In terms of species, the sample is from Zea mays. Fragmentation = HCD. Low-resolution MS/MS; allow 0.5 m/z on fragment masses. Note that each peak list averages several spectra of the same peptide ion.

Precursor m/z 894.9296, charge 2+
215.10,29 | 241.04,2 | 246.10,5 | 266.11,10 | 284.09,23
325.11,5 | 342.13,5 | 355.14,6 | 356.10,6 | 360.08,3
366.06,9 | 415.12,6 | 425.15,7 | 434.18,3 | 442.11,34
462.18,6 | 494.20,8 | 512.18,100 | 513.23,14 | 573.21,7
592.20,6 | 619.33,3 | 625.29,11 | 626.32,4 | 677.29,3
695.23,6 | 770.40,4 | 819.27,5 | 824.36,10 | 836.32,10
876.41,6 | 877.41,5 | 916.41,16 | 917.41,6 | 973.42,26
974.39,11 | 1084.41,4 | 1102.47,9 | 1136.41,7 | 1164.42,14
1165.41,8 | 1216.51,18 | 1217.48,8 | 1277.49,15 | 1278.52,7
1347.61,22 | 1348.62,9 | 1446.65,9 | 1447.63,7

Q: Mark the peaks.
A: y(2) +HK = 284.09, y(3) +M = 415.12, y(4) +P = 512.18, y(5) +I = 625.29, y(7) +GH = 819.27, y(8) +P = 916.41, y(9) +G = 973.42, y(10) +E = 1102.47, y(11) +N = 1216.51, y(12) +M = 1347.61, y(13) +V = 1446.65, b(2) +DV = 215.10, b(4) +QV = 442.11, b(5) +M = 573.21, b(11) = 1164.42, b(12) +I = 1277.49, y(2)-18 = 266.11, y(4)-18 = 494.20, y(10)-18 = 1084.41, b(3)-18 = 325.11, b(4)-17 = 425.15, a(11) = 1136.41, y(4) isotope = 513.23, y(5) isotope = 626.32, y(8) isotope = 917.41, y(9) isotope = 974.39, b(11) isotope = 1165.41, y(11) isotope = 1217.48, b(12) isotope = 1278.52, y(12) isotope = 1348.62, y(13) isotope = 1447.63

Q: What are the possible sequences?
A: DVQVMNEGPGHIPMHK, 99%

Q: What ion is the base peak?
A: The ion observed at m/z 512.18 is y(4). It represents the last 4 residues (PMHK), charge 1+.

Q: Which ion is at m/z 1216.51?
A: mz=1216.51; ion=y(11); description=the last 11 residues (NEGPGHIPMHK), charge 1+

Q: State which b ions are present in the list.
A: b2, b4, b5, b11 and b12.